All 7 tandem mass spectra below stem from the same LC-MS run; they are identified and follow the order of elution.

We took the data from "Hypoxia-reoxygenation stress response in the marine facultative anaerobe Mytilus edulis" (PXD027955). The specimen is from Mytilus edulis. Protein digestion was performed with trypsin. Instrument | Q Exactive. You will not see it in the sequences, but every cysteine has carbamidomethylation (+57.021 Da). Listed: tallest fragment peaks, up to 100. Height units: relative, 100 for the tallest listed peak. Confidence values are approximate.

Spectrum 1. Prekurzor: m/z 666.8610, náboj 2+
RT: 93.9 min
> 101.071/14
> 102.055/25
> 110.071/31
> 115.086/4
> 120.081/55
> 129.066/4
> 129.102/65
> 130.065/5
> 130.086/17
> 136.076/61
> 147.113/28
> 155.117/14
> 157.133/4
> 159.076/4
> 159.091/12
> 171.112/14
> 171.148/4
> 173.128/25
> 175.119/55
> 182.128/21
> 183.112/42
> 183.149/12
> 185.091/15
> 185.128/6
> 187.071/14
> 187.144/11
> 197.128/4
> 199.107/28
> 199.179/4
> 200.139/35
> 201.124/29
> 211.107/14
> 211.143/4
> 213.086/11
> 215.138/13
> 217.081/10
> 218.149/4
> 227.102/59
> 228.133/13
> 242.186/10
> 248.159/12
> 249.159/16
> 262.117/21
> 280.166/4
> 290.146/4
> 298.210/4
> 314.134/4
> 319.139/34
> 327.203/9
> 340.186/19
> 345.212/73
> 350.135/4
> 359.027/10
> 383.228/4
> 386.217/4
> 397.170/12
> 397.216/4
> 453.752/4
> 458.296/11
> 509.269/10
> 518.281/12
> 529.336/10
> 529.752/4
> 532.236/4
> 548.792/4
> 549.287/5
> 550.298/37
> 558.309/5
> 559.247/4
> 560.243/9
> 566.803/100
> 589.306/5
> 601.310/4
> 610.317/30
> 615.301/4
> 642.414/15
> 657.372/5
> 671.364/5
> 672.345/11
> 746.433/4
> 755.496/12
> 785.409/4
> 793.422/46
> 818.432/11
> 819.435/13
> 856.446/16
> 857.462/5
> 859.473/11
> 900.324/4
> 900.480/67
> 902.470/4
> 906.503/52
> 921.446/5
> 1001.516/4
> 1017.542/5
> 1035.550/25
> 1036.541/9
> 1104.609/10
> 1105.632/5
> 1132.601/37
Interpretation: LSPELKDFLDR - 99%
Modified residues: none
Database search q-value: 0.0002
Order taken from the database: K6-D7, F8-L9
What each peak is: 566.803 = y9^2, 120.081 = F immonium, 175.119 = y1, 906.503 = y7, 793.422 = y6, 183.112 = b2-H2O, 550.298 = y4, 1132.601 = y9, 610.317 = y10^2, 201.124 = b2, 1035.550 = y8, 102.055 = E immonium, 173.128 = a2, 340.186 = internal-PEL, 518.281 = y8^2, 509.269 = y8-H2O^2, 1017.542 = y8-H2O, 453.752 = y7^2, 601.310 = y10-H2O^2, 397.216 = y6^2, 290.146 = y2, 280.166 = b3-H2O, 314.134 = internal-SPE

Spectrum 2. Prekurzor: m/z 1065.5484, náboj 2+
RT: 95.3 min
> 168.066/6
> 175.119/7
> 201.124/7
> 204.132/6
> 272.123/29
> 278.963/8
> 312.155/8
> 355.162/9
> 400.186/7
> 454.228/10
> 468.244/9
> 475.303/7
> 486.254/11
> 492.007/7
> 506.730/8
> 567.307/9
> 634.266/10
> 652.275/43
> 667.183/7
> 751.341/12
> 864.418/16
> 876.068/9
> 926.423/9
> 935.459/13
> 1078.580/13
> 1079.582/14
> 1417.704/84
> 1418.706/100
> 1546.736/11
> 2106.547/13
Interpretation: GVDLTVQPGQTVALVGSSGCGK - 90%
Modified residues: only the fixed ones
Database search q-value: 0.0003
Order taken from the database: G1-D3, L4-T5, V6-Q7, P8-V12, G16-C20, G21-K22
What each peak is: 1418.706 = y15 13C, 1417.704 = y15, 652.275 = y7, 272.123 = b3, 864.418 = y9, 935.459 = y10, 751.341 = y8, 486.254 = b5, 634.266 = y7-H2O, 567.307 = b6-H2O, 468.244 = b5-H2O, 201.124 = internal-TV, 204.132 = y2

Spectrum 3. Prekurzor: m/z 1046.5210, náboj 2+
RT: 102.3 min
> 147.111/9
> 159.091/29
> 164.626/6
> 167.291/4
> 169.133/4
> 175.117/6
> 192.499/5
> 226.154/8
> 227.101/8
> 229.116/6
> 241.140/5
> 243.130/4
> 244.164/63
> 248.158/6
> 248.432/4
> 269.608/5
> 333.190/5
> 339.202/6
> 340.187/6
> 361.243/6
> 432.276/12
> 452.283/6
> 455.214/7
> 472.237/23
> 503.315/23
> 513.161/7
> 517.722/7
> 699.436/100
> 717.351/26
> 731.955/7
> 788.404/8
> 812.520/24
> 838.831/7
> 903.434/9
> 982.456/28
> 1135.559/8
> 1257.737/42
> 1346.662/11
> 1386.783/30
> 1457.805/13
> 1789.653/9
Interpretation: SNDSGSSAEGSTSLLPVAALTK - 90%
Modified residues: none
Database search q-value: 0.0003
Order taken from the database: S1-S7, G10-L14, P16-V17
What each peak is: 699.436 = y7, 1257.737 = y13, 1386.783 = y14, 812.520 = y8, 503.315 = y5, 1457.805 = y15, 432.276 = y4, 147.111 = y1, 361.243 = y3, 452.283 = internal-PVAAL, 339.202 = internal-PVAA, 248.158 = y2

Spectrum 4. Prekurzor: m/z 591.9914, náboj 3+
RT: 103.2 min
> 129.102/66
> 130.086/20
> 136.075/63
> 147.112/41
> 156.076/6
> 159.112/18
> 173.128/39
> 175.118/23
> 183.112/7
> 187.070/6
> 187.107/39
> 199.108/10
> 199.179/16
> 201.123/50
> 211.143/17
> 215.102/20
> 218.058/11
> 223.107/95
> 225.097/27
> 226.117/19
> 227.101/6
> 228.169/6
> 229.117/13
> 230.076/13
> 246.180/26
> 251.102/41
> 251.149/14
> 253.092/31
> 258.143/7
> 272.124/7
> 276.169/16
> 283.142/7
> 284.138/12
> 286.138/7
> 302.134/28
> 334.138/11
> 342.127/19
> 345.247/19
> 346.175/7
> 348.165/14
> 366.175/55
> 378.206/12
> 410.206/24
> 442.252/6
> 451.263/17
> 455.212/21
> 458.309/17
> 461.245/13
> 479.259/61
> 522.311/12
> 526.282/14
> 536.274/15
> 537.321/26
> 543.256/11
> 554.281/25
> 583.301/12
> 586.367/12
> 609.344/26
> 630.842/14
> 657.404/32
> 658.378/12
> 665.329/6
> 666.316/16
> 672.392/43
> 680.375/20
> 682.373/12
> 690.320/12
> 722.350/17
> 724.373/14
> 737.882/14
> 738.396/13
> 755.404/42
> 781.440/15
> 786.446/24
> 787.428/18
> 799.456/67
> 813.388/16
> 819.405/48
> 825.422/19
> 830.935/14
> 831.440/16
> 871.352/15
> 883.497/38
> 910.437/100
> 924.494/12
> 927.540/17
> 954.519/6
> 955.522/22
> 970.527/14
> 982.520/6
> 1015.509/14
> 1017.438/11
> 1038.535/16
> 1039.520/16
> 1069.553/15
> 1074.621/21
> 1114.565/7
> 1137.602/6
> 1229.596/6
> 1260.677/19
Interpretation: LSVDVGEFKPDEIVVK - 99%
Modified residues: none
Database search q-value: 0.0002
Order taken from the database: G6-E7, P10-I13
What each peak is: 799.456 = y7, 129.102 = y1-H2O, 479.259 = b9-H2O^2, 201.123 = b2, 147.112 = y1, 173.128 = y3^2, 302.134 = internal-SVD, 246.180 = y2, 554.281 = internal-PDEIV, 455.212 = internal-PDEI, 1074.621 = y9, 130.086 = y1-NH3, 680.375 = y12^2, 342.127 = internal-PDE, 345.247 = y3, 1260.677 = y11, 787.428 = y14^2, 927.540 = y8, 831.440 = y15^2 13C, 781.440 = y7-H2O, 630.842 = y11^2, 737.882 = y13^2, 830.935 = y15^2, 334.138 = internal-GEF, 183.112 = b2-H2O, 272.124 = internal-DVG, 286.138 = internal-VGE, 228.169 = y2-H2O

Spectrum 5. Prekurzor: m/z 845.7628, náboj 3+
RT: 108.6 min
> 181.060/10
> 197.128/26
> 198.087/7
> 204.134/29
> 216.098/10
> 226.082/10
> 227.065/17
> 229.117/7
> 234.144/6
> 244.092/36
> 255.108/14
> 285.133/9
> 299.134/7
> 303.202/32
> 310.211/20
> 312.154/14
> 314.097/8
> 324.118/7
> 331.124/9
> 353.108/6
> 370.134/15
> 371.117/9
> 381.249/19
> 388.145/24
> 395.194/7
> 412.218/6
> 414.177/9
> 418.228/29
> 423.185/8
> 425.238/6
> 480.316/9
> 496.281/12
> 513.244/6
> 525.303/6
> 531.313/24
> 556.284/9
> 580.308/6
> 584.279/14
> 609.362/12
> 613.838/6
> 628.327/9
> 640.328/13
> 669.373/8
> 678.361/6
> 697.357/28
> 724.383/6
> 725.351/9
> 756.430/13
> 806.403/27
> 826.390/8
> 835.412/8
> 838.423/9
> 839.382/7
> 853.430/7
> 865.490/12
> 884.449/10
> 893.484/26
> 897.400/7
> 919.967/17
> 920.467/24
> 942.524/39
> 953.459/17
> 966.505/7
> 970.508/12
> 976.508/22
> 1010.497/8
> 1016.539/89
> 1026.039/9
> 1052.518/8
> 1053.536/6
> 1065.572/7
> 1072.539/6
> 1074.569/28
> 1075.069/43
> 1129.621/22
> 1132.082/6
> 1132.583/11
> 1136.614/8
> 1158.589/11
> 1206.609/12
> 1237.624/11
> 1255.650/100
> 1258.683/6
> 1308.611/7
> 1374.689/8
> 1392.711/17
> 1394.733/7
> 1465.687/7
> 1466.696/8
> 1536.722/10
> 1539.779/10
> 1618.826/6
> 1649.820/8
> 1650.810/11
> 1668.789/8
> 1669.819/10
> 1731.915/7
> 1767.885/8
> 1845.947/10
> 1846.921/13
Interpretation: GSQDPVLAVEFHPSEPNSIIDVGK - 99%
Modified residues: none
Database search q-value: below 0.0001
Order taken from the database: G1-Q3, V9-E10, S14-E15, P16-I19, G23-K24
What each peak is: 1255.650 = y12, 1075.069 = y20^2 13C, 942.524 = y9, 303.202 = y3, 418.228 = y4, 204.134 = y2, 697.357 = b7, 1074.569 = y20^2, 920.467 = y17^2 13C, 531.313 = y5, 388.145 = b4, 976.508 = y18^2, 310.211 = internal-PVL, 381.249 = internal-PVLA, 919.967 = y17^2, 1392.711 = y13, 370.134 = b4-H2O, 312.154 = internal-DPV, 255.108 = b3-H2O, 640.328 = internal-PNSIID, 609.362 = internal-PVLAVE, 1132.583 = y21^2 13C, 1650.810 = y15-H2O, 1158.589 = y11, 1539.779 = y14, 884.449 = y16^2, 414.177 = internal-EFH, 1026.039 = y19^2, 628.327 = y12^2, 331.124 = internal-SQD, 371.117 = b4-NH3, 480.316 = internal-PVLAV, 1374.689 = y13-H2O, 1767.885 = y16, 299.134 = internal-PNS, 1065.572 = y20-H2O^2, 1132.082 = y21^2, 513.244 = internal-VEFH, 425.238 = internal-DPVL, 412.218 = internal-PNSI, 525.303 = internal-PNSII

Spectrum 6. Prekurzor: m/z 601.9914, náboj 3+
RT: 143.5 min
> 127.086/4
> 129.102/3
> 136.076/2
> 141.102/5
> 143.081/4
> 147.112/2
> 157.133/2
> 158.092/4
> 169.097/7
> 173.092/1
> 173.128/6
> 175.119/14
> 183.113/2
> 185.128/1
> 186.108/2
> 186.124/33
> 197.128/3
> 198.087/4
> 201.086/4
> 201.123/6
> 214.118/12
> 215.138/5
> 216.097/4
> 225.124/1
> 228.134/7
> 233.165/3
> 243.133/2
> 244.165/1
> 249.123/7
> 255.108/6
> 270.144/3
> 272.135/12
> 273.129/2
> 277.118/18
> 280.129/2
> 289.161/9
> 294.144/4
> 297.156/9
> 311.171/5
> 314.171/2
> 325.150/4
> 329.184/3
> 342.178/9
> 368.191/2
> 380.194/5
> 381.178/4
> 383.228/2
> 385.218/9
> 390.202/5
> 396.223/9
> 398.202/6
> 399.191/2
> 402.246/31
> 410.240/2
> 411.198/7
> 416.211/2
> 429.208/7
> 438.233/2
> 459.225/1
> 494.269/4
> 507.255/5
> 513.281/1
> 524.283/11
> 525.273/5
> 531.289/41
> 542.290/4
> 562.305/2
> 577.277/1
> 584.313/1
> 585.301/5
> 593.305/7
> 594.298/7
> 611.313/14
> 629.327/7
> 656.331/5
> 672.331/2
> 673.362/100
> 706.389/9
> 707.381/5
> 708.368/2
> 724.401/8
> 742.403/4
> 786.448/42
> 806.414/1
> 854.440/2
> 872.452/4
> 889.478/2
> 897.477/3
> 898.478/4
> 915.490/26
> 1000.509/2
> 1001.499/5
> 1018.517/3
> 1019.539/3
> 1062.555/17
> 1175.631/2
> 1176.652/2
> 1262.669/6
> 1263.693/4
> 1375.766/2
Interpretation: NVQSLSIFELAAELNR - 99%
Modified residues: none
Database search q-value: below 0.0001
Order taken from the database: N1-V2
What each peak is: 673.362 = y6, 786.448 = y7, 531.289 = y4, 186.124 = a2, 402.246 = y3, 915.490 = y8, 277.118 = internal-FE, 1062.555 = y9, 175.119 = y1, 611.313 = b6-H2O, 272.135 = y2-NH3, 214.118 = b2, 524.283 = b5-H2O, 385.218 = y3-NH3, 342.178 = b3, 289.161 = y2, 724.401 = b7-H2O, 429.208 = b4, 411.198 = b4-H2O, 629.327 = b6, 249.123 = internal-FE-CO, 228.134 = internal-VQ, 1262.669 = y11, 173.128 = internal-SL-CO, 201.123 = internal-SL, 311.171 = internal-QSL-H2O, 525.273 = b5-NH3, 390.202 = internal-IFE, 215.138 = internal-EL-CO, 585.301 = y5-NH3, 1001.499 = b9-NH3, 656.331 = y6-NH3, 542.290 = b5, 325.150 = b3-NH3, 216.097 = internal-QS, 198.087 = internal-QS-H2O, 201.086 = internal-AE, 898.478 = y8-H2O 13C, 158.092 = y1-NH3, 742.403 = b7, 143.081 = internal-AA, 872.452 = b8-NH3, 897.477 = y8-H2O, 1018.517 = b9, 329.184 = internal-QSL, 243.133 = internal-EL, 157.133 = internal-LA-CO, 1175.631 = y10, 314.171 = internal-ELA, 183.113 = internal-SL-H2O, 416.211 = internal-QSLS, 1000.509 = b9-H2O, 889.478 = b8, 1375.766 = y12, 513.281 = y4-H2O, 185.128 = internal-LA, 173.092 = internal-AE-CO, 225.124 = internal-EL-H2O, 584.313 = y5-H2O

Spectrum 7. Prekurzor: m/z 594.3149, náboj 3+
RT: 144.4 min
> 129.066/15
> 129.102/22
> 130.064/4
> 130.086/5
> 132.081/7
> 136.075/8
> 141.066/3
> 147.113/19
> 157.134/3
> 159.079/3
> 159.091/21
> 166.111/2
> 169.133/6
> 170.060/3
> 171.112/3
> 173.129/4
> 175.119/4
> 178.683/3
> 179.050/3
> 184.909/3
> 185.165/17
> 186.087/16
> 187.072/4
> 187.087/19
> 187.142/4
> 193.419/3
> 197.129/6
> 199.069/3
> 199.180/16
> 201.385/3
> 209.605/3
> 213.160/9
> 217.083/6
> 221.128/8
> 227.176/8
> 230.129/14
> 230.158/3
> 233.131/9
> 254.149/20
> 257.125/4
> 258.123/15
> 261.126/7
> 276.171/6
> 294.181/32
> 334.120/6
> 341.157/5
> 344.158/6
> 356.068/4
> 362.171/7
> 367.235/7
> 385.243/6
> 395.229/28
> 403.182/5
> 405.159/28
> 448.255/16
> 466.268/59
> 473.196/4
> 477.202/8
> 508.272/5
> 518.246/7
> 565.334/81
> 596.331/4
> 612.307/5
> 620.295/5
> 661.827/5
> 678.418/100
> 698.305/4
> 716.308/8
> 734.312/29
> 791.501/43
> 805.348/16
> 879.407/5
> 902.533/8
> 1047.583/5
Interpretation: AWM[+15.9949]ITDAGQIIVATFK - 99%
Modified residues: oxidation on M3
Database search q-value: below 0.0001
Order taken from the database: A1-W2, T5-D6, G8-Q9
What each peak is: 678.418 = y6, 565.334 = y5, 466.268 = y4, 791.501 = y7, 294.181 = y2, 734.312 = b6, 405.159 = b3, 395.229 = y3, 129.102 = y1-H2O, 159.091 = W immonium, 147.113 = y1, 185.165 = internal-IV-CO, 805.348 = b7, 199.180 = internal-II-CO, 448.255 = y4-H2O, 186.087 = internal-GQ, 129.066 = internal-AG, 258.123 = b2, 230.129 = a2, 233.131 = internal-M[+15.9949]I-CO, 213.160 = internal-IV, 716.308 = b6-H2O, 227.176 = internal-II, 902.533 = y8-NH3, 477.202 = internal-M[+15.9949]ITD, 518.246 = b4, 261.126 = internal-M[+15.9949]I, 362.171 = internal-M[+15.9949]IT, 334.120 = internal-WM[+15.9949], 276.171 = y2-H2O, 385.243 = internal-IVAT, 217.083 = internal-TD, 130.086 = y1-NH3, 341.157 = b3-CH4SO, 257.125 = internal-AGQ, 187.072 = internal-DA, 199.069 = internal-TD-H2O, 171.112 = internal-VA